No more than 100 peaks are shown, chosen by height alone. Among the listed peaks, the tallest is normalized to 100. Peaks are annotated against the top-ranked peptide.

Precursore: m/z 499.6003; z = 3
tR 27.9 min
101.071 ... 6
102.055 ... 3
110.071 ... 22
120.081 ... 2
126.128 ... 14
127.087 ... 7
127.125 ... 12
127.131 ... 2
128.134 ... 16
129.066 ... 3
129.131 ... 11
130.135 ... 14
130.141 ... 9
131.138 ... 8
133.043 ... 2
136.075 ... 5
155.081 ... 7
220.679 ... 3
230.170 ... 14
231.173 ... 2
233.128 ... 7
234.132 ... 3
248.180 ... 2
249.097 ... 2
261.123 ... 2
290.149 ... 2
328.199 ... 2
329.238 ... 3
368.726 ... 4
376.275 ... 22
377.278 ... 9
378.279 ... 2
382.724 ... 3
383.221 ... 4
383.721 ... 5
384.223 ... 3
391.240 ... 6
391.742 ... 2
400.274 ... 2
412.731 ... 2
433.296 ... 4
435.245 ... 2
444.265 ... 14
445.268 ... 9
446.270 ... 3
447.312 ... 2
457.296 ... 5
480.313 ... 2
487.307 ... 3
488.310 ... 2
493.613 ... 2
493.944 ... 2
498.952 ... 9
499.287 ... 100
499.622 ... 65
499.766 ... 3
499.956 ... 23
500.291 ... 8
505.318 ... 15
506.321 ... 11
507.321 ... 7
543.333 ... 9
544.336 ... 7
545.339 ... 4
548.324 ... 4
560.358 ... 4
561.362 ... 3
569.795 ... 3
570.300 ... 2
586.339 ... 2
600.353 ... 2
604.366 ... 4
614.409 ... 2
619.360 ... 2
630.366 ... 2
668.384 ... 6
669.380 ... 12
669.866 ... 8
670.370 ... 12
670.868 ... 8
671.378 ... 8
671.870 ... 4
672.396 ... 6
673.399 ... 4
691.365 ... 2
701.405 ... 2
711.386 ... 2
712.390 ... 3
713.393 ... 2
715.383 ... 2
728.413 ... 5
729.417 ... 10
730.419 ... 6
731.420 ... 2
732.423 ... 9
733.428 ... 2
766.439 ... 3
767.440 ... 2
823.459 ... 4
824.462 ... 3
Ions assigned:
376.275: y1
569.795: y8++
630.366: b4
701.405: b5
102.055: Imm-E
133.043: Imm-C(cam)
230.170: cleaved tag
126.128: reporter
127.125: reporter
127.131: reporter
128.134: reporter
129.131: reporter
130.135: reporter
130.141: reporter
131.138: reporter
231.173: cleaved tag iso1
377.278: y1 iso1
378.279: y1 iso2
570.300: y8++ iso1
Peptide matches:
* [TMT6plex]-EASLAEC[Carbamidomethyl]MK[TMT6plex] | 90%
Formula: C57[13C]8H111N13[15N]2O20S2
Mass error: +0.7 ppm
Explained intensity: 21%

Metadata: This sample is of Oceanidesulfovibrio marinus origin. Conditions of this sample: run type: fraction series; strain: CS1; material: cells. Cleaved with trypsin. Acquisition: HCD on Q Exactive Plus.